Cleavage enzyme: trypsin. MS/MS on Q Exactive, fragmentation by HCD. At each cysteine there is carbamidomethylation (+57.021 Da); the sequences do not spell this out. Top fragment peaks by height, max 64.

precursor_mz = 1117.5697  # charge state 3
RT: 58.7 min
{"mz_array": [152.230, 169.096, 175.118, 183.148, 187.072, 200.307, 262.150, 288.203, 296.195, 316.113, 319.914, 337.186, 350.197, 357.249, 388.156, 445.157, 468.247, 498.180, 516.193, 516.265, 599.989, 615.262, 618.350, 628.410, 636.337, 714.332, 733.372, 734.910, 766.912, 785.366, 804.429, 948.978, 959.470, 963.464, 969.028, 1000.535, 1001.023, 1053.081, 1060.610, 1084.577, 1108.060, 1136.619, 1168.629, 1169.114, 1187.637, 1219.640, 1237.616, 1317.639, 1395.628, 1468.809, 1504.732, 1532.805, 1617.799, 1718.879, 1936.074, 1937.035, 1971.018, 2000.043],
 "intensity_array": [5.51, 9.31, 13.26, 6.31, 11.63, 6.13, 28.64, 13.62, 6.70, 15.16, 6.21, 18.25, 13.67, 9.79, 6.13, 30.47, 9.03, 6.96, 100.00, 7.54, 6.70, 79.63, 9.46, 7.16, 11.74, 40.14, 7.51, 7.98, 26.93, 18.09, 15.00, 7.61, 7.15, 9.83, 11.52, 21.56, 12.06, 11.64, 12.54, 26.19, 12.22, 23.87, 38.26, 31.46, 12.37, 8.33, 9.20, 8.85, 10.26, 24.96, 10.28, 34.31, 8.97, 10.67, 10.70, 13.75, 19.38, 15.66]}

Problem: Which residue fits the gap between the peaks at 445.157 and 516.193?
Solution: Between the peaks lies a gap of 71.036, matching alanine (A), for which the residue mass is 71.037.

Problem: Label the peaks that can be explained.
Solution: internal PA 169.10, y1+ 175.12, b2+ 187.07, y2+ 288.20, b3+ 316.11, internal PAPA 337.19, b4+ 445.16, internal PALGE 468.25, b5-H2O+ 498.18, b5+ 516.19, b6+ 615.26, y5+ 628.41, b7+ 714.33, y13-CH4SO++ 734.91, y13++ 766.91, b8+ 785.37, y18++ 1000.54, y9+ 1060.61, y20++ 1084.58, y22-CH4SO++ 1136.62, y22++ 1168.63, y13-CH4SO+ 1468.81, y13+ 1532.81, y15+ 1718.88, y18+ 2000.04

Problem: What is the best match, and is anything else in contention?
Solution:
1. (+42.01)-SGEEAVVAETPAPAPALGEPM(+15.99)DIM(+15.99)TALQLVLR [firm]

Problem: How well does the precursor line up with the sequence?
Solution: From the calculated m/z, 1117.5668, an error of +2.6 ppm follows.

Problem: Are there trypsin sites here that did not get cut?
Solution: None were missed.

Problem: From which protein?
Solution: 40S ribosomal protein S12 (LOC107807187, A0A1S4BDS2, Nicotiana tabacum), residues 2 to 33.